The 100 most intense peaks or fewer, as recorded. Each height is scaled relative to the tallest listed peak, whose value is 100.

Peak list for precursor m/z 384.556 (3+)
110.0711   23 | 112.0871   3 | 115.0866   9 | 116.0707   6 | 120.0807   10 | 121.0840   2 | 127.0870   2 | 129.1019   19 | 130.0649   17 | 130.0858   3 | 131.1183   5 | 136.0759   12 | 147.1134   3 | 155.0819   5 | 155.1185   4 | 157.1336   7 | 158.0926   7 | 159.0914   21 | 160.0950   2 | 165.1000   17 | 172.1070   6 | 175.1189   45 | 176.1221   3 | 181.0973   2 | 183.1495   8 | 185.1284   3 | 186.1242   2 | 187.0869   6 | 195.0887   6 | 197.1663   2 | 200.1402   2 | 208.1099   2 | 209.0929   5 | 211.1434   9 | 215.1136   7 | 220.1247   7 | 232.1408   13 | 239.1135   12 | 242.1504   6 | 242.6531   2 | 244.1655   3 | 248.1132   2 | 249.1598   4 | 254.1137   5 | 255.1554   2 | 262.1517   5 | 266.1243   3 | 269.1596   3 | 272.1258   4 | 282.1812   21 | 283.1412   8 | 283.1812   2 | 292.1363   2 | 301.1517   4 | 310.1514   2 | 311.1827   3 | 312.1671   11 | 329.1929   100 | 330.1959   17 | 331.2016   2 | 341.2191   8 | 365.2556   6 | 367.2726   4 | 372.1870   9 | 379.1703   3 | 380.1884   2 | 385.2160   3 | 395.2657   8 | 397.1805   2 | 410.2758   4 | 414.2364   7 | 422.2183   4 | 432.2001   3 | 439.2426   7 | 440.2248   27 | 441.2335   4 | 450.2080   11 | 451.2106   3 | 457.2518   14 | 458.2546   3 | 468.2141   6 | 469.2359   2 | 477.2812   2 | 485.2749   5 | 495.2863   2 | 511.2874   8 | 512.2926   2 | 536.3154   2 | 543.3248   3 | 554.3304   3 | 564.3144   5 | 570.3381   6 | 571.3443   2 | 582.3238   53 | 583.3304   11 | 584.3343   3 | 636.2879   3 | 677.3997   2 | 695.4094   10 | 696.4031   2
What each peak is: 175.1189 is y1 | 232.1408 is y2 | 329.1929 is y3 | 165.1000 is y3++ | 457.2518 is y4 | 570.3381 is y5 | 301.1517 is b3 | 511.2874 is b5 | 582.3238 is b6 | 695.4094 is b7 | 158.0926 is y1-NH3 | 215.1136 is y2-NH3 | 311.1827 is y3-H2O | 312.1671 is y3-NH3 | 439.2426 is y4-H2O | 440.2248 is y4-NH3 | 283.1412 is b3-H2O | 380.1884 is b4-H2O | 564.3144 is b6-H2O | 677.3997 is b7-H2O | 554.3304 is a6 | 127.0870 is int PG-CO | 155.0819 is int PG | 157.1336 is int LA-CO | 183.1495 is int PL-CO | 185.1284 is int LA | 186.1242 is int GK | 211.1434 is int PL | 242.1504 is int LQ | 282.1812 is int PLA | 395.2657 is int PLAL | 410.2758 is int KPLA | 112.0871 is imm R-NH3 | 176.1221 is y1 isotope | 330.1959 is y3 isotope | 331.2016 is y3 2nd isotope | 458.2546 is y4 isotope | 512.2926 is b5 isotope | 571.3443 is y5 isotope | 583.3304 is b6 isotope | 584.3343 is b6 2nd isotope
What it could be:
1) DGKPLALQPGR (confident)
Monoisotopic mass: 1150.6459 Da; Intensity explained: 60%; Backbone bonds with an ion: 7 of 10; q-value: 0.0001; Source protein: Roundabout homolog 4 (ROBO4, Q8WZ75); Position in protein: 174-184; Protein's organism: Homo sapiens; Order not shown by the fragments: D1-K3, P4-L5

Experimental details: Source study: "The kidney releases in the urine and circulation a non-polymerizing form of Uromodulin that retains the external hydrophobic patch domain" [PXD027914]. The sample under study is from Homo sapiens. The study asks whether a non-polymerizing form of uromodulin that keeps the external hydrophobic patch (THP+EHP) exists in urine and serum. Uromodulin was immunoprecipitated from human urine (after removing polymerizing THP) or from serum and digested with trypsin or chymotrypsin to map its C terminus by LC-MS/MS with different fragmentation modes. Sample details: material: urine; method: Orbitrap Exploris 480, FAIMS 3 compensation voltages, 180 min gradient. For digestion, trypsin was used. Method used for fragmentation: HCD.